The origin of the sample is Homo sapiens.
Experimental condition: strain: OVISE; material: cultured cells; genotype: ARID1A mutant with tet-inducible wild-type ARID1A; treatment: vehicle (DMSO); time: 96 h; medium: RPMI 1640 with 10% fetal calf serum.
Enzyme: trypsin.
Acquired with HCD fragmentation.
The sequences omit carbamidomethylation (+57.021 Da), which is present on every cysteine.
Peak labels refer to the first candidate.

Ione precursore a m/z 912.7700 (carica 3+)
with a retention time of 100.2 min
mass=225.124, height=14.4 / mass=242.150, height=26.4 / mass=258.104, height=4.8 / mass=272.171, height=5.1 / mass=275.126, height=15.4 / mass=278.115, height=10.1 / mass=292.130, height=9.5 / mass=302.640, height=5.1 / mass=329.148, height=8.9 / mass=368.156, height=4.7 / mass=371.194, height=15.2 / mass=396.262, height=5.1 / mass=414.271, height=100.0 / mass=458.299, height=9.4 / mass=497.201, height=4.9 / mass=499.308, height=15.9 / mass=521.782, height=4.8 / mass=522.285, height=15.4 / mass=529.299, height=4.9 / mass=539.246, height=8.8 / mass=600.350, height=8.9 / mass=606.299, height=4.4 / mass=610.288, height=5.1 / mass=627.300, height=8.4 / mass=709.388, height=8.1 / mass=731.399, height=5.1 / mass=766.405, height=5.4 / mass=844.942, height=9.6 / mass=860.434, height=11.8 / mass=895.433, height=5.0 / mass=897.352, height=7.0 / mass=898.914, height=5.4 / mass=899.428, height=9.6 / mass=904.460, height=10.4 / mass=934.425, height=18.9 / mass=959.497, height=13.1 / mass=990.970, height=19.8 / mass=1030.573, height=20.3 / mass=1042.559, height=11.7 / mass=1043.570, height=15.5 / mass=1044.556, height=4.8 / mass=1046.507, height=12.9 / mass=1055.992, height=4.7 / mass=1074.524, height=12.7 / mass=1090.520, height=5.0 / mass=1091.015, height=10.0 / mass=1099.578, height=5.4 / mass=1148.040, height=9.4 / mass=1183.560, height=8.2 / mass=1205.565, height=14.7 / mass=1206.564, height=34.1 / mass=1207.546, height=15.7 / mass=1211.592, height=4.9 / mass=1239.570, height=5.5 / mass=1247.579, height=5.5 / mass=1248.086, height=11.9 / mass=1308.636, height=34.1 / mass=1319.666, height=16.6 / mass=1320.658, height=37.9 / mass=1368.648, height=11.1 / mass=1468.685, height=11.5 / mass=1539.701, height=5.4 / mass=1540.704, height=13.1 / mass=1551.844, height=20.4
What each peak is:
y4+: 499.308
y5+: 600.350
y6+: 731.399
y7+: 860.434
y8+: 959.497
y9+: 1074.524
y10+: 1211.592
y10++: 606.299
y11+: 1308.636
y12+: 1468.685
y13+: 1539.701
y15++: 898.914
y16++: 934.425
y17++: 990.970
y19++: 1090.520
y22++: 1247.579
b2+: 242.150
b3+: 371.194
b6+: 627.300
b2-NH3+: 225.124
b5-NH3+: 539.246
b6-NH3+: 610.288
int(QEA): 329.148
y19++ M+1: 1091.015
y22++ M+1: 1248.086
y13+ M+1: 1540.704
Best hit: LQEANAQLAEQACPHDVEMTPVQR as its M+1 isotope
Estimated confidence: 65%
Not ruled out: LQEANAQ[Deamidated]LAEQACPHDVEMTPVQR (15%); LQEAN[Deamidated]AQLAEQACPHDVEMTPVQR (10%)
Source protein: Lethal(2) giant larvae protein homolog 1 (LLGL1, Q15334) | Protein positions: 685-708 | Taxon: Homo sapiens | Precursor neutral mass: 2735.288 Da (M+1 peak)